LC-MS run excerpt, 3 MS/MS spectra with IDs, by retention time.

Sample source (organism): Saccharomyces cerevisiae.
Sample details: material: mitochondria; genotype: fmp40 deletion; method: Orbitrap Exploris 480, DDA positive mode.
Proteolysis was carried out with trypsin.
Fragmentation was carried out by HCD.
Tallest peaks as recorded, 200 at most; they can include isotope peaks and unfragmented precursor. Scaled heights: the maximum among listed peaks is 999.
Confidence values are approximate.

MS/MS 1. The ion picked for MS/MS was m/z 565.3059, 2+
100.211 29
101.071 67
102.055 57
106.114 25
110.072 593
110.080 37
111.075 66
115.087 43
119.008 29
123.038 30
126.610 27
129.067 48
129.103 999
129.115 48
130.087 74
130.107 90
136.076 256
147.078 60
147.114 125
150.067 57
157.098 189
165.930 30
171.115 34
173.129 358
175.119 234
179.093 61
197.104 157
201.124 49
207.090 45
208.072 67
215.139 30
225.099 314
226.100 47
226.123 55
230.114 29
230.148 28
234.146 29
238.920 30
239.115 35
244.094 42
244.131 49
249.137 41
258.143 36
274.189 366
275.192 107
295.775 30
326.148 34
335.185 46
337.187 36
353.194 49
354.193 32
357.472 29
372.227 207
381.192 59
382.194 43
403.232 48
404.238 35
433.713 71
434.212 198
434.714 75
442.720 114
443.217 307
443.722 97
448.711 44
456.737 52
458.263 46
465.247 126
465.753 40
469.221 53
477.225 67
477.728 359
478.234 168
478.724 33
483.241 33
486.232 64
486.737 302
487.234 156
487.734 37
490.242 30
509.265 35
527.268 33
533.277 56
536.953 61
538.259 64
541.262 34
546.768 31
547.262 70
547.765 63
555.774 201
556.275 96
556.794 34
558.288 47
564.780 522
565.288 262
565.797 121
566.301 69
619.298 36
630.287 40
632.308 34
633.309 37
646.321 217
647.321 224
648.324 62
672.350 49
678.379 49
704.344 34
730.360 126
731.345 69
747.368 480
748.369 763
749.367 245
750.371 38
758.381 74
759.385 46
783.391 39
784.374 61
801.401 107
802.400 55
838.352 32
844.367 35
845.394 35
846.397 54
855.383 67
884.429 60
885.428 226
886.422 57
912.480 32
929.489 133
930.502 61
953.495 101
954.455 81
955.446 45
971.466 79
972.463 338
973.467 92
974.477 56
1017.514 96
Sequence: SLKENWPQK
Certainty: 0.90
Molecular formula: C51H80N14O15
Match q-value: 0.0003
Order taken from the database: S1-L2, N5-W6, P7-Q8
Annotation: {"101.071": "immonium Q", "102.055": "immonium E", "129.103": "y1-H2O", "130.087": "y1-NH3", "130.107": "y1-H2O isotope", "147.114": "y1", "173.129": "a2", "201.124": "b2", "258.143": "y2-NH3", "372.227": "y3", "456.737": "y7-NH3++", "458.263": "b4", "465.247": "y7++", "465.753": "y7++ isotope", "483.241": "b8-H2O++", "556.794": "precursor-NH3++", "672.350": "y5", "758.381": "b6", "759.385": "b6 isotope", "783.391": "y6-H2O", "784.374": "y6-NH3", "801.401": "y6", "802.400": "y6 isotope", "929.489": "y7"}

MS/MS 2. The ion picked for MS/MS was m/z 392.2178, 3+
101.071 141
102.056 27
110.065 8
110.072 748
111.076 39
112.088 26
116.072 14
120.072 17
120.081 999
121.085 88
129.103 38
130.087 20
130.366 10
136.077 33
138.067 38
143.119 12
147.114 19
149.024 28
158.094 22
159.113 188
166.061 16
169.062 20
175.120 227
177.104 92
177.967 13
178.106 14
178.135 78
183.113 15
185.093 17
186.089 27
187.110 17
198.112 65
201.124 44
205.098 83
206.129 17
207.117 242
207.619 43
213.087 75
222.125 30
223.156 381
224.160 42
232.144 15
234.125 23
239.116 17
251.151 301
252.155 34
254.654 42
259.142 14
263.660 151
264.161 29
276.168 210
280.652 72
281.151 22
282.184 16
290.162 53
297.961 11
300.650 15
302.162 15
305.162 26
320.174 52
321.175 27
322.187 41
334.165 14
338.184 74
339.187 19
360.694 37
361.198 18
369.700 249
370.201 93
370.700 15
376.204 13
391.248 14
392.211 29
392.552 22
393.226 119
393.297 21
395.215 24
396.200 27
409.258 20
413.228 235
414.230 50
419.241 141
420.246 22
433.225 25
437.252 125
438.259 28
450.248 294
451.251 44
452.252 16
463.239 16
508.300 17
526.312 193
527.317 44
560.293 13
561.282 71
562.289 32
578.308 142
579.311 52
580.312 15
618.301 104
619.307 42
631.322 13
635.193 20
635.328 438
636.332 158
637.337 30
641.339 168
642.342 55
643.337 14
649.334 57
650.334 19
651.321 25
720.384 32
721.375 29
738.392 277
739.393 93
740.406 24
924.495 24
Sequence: HISVPDLHTR
Certainty: 0.99
Molecular formula: C51H83N17O15
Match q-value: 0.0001
Order taken from the database: H1-I2
Annotation: {"110.072": "immonium H", "111.076": "immonium H isotope", "112.088": "immonium R-NH3", "158.094": "y1-NH3", "159.113": "int SV-CO", "175.120": "y1", "183.113": "int IS-H2O", "185.093": "int PD-CO", "187.110": "int SV", "198.112": "y3-H2O++", "201.124": "int IS", "207.117": "y3++", "207.619": "y3++ isotope", "213.087": "int PD", "223.156": "a2", "224.160": "a2 isotope", "239.116": "int HT", "251.151": "b2", "252.155": "b2 isotope", "254.654": "y4-H2O++", "259.142": "y2-NH3", "263.660": "y4++", "264.161": "y4++ isotope", "276.168": "y2", "320.174": "b3-H2O", "338.184": "b3", "339.187": "b3 isotope", "360.694": "y6-H2O++", "361.198": "y6-H2O++ isotope", "369.700": "y6++", "370.201": "y6++ isotope", "370.700": "y6++ 2nd isotope", "395.215": "y3-H2O", "396.200": "y3-NH3", "409.258": "a4", "413.228": "y3", "414.230": "y3 isotope", "437.252": "b4", "438.259": "b4 isotope", "508.300": "y4-H2O", "526.312": "y4", "527.317": "y4 isotope", "631.322": "b6-H2O", "641.339": "y5", "642.342": "y5 isotope", "649.334": "b6", "650.334": "b6 isotope", "720.384": "y6-H2O", "738.392": "y6", "739.393": "y6 isotope", "924.495": "y8"}
Likely also present: FGQGAFR/2 at m/z 391.70, with b2 205.098, y2 322.187, y3 393.226, y4 450.248, y5 578.308, y6 635.328

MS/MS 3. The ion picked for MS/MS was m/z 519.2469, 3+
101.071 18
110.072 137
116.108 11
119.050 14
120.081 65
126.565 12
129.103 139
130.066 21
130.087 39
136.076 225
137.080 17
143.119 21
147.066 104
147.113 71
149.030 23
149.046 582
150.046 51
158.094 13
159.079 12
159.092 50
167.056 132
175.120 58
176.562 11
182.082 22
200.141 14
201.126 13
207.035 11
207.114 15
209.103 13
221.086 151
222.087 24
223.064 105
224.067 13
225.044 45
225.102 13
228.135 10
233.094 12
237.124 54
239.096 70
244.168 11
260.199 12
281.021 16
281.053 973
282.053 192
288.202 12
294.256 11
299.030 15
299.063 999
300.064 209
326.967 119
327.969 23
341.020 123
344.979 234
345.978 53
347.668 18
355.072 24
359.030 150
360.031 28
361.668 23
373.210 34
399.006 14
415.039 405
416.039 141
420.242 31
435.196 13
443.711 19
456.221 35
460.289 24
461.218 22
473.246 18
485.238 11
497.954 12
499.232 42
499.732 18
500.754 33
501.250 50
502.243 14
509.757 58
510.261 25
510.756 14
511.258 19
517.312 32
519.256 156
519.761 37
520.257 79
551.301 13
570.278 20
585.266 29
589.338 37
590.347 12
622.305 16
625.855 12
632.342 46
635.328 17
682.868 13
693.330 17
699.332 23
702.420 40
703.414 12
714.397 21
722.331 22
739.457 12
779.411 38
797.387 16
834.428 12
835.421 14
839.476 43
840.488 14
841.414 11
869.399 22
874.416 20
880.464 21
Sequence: RPSDEHFQWPEK
Certainty: 0.90
Molecular formula: C70H98N20O21
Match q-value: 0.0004
Order taken from the database: R1-D4, P10-E11
Annotation: {"101.071": "immonium Q", "110.072": "immonium H", "120.081": "immonium F", "129.103": "y1-H2O", "130.066": "y2-NH3++", "130.087": "y1-NH3", "147.113": "y1", "159.092": "immonium W", "361.668": "b6++", "373.210": "y3", "435.196": "b7++", "456.221": "b4", "499.232": "b8++", "499.732": "b8++ isotope", "585.266": "b5", "722.331": "b6", "834.428": "y6", "869.399": "b7"}
Likely also present: KNIDM[Oxidation]VHLESVVR/3 at m/z 519.28, with y1 175.120, y4 460.289, y5 589.338, y6 702.420, y7 839.476